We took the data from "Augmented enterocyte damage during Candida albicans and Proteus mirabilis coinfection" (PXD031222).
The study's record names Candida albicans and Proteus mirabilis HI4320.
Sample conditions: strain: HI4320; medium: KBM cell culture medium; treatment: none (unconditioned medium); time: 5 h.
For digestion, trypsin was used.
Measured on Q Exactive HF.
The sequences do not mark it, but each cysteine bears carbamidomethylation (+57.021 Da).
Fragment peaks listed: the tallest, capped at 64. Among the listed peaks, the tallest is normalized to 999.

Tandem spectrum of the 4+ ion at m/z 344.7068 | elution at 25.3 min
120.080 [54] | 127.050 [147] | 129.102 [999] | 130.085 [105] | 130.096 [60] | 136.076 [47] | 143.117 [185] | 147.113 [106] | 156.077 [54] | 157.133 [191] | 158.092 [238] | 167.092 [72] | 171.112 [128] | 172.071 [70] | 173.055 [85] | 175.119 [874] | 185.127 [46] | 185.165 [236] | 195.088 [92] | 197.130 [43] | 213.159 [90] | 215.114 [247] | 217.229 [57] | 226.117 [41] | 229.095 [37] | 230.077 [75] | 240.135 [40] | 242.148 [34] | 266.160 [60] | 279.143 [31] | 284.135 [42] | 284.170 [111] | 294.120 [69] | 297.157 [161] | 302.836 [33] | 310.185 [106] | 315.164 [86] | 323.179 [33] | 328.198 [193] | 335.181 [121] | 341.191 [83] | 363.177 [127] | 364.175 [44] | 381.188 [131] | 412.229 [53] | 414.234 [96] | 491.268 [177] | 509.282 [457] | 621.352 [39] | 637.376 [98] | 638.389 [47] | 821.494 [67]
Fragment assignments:
- y1, 147.113
- y2, 284.170
- y3, 341.191
- y4, 412.229
- y5, 509.282
- y6, 637.376
- y8, 821.494
- b2, 213.159
- y1-H2O, 129.102
- y1-NH3, 130.085
- y2-H2O, 266.160
- y3-H2O, 323.179
- a2, 185.165
- int. PAG, 226.117
- int. GDG, 230.077
- int. GIA, 242.148
- int. PAGH, 363.177
Matches:
1. IVGDGIAIKPAGHK (secure)
Calculated monoisotopic mass: 1374.7983 Da; Intensity explained: 40%; Bond coverage: 8 of 13; From protein: PTS system glucose-specific EIIA component (crr, B4EZR8); Observed mass: 1374.798 Da; Order not fixed by the main ion series: I1-V2, G3-I6, A7-I8